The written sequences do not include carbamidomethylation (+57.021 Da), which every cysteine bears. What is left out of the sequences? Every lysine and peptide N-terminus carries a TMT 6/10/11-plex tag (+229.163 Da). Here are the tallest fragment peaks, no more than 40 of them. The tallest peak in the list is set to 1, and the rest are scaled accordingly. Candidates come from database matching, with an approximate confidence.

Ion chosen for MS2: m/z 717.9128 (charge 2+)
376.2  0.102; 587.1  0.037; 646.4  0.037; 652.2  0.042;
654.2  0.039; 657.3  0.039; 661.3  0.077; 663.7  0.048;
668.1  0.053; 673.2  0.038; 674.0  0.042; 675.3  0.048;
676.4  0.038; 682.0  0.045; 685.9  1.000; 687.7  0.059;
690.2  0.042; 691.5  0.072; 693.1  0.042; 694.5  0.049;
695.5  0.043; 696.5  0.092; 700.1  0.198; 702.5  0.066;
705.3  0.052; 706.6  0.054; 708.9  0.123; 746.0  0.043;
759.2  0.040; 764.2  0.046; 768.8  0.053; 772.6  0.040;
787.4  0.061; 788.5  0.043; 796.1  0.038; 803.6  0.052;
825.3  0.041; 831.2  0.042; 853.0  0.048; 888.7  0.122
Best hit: DAGGSLTEVK
Posterior probability: 70%
Also possible: anything else 30%
Neutral mass: 1433.811 Da
Peak identities:
m/z 376.2: y1
m/z 705.3: y4
m/z 888.7: y6-NH3
m/z 708.9: p-H2O(2+)

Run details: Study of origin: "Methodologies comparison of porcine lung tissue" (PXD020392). Sample source (organism): Sus scrofa domesticus. Sample conditions: material: lung tissue; tmt mix: control and hydrogen sulfide inhalation lung samples; fraction: fraction 4. Protease for the digest: trypsin. Measured on Orbitrap Fusion Lumos (CID). Fragments were measured at unit resolution, so match them within 0.5 m/z.